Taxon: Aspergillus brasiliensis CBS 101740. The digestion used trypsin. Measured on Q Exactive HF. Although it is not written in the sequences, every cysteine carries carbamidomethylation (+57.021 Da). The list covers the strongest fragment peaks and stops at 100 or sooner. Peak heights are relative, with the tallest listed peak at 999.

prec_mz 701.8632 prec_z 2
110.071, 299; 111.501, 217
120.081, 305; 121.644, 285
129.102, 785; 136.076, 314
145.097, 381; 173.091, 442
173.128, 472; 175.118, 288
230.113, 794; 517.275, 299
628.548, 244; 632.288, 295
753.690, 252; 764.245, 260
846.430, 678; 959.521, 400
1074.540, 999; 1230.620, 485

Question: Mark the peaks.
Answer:
- y1, 175.118
- y4, 517.275
- y5, 632.288
- y7, 846.430
- y8, 959.521
- y9, 1074.540
- y11, 1230.620
- b2, 173.091
- b3, 230.113
- a2, 145.097

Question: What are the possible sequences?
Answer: TAGVDLTLDDVQR
Conf.: firm, 99%

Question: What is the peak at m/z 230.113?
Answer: m/z 230.113 is b3: the first 3 residues (TAG), charge 1+.